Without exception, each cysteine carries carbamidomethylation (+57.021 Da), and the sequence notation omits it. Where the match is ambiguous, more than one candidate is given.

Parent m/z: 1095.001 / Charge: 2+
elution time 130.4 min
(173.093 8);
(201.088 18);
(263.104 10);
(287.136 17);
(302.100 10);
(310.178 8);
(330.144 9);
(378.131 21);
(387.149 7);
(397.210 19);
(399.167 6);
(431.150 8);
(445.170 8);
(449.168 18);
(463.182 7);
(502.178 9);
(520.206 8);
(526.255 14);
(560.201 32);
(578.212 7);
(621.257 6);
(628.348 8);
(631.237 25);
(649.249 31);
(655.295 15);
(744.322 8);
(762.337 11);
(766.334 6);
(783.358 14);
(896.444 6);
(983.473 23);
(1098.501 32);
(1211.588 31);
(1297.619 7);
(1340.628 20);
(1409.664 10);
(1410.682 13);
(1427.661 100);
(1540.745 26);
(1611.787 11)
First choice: EAFDDAISELDSLQEESYK
ID confidence: high, 99%
Share of listed intensity explained: 86%
Cleavages seen: 15 of 18
Protein's organism: Nematostella vectensis
Stretches of unproven order: E1-A2, F3-D4, Y18-K19
Assignments: 1427.66 = y12, 1098.50 = y9, 560.20 = b5-H2O, 649.25 = b6, 1211.59 = y10, 1540.75 = y13, 631.24 = b6-H2O, 983.47 = y8, 378.13 = int FDD, 1340.63 = y11, 397.21 = y3, 201.09 = b2, 449.17 = int AFDD, 655.30 = y5, 783.36 = y6, 526.26 = y4, 1611.79 = y14, 762.34 = b7, 263.10 = int FD, 302.10 = int DDA, 330.14 = b3-H2O, 310.18 = y2, 173.09 = a2, 445.17 = b4-H2O, 744.32 = b7-H2O, 463.18 = b4, 578.21 = b5, 896.44 = y7, 621.26 = a6, 766.33 = y6-NH3

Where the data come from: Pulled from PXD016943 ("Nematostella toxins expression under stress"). The sample is from Nematostella vectensis. Sample conditions: material: whole polyps (3 females pooled); strain: North Carolina population; treatment: control (20 °C, normal conditions). The digest was prepared with trypsin. Mass spectrometer Q Exactive, fragmentation HCD.